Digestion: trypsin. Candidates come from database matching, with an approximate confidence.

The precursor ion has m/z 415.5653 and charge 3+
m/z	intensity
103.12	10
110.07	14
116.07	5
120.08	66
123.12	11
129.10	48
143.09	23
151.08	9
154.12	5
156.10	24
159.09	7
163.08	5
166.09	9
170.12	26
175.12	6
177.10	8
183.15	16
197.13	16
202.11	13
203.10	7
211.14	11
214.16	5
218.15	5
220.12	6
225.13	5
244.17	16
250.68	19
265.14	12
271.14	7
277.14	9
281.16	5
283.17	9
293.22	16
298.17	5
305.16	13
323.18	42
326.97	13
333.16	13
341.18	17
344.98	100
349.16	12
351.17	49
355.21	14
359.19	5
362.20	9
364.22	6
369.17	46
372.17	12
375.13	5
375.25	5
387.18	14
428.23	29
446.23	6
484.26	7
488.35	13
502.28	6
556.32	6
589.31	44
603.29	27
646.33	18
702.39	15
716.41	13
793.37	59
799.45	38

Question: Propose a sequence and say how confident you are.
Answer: QLGFPLSFHAK
ID confidence: near certain

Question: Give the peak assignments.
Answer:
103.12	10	?
110.07	14	imm(H)
116.07	5	?
120.08	66	imm(F)
123.12	11	?
129.10	48	y1-H2O
143.09	23	?
151.08	9	?
154.12	5	?
156.10	24	?
159.09	7	?
163.08	5	?
166.09	9	?
170.12	26	?
175.12	6	?
177.10	8	?
183.15	16	?
197.13	16	?
202.11	13	?
203.10	7	?
211.14	11	?
214.16	5	a2
218.15	5	y2
220.12	6	?
225.13	5	b2-NH3
244.17	16	?
250.68	19	?
265.14	12	?
271.14	7	?
277.14	9	?
281.16	5	b3-H2O
283.17	9	?
293.22	16	?
298.17	5	?
305.16	13	?
323.18	42	?
326.97	13	?
333.16	13	?
341.18	17	?
344.98	100	?
349.16	12	?
351.17	49	?
355.21	14	y3
359.19	5	?
362.20	9	?
364.22	6	?
369.17	46	?
372.17	12	internal SFH
375.13	5	?
375.25	5	?
387.18	14	?
428.23	29	b4-H2O
446.23	6	?
484.26	7	?
488.35	13	?
502.28	6	y4
556.32	6	?
589.31	44	y5
603.29	27	?
646.33	18	?
702.39	15	y6
716.41	13	?
793.37	59	?
799.45	38	y7

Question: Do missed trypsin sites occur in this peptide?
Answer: None were missed.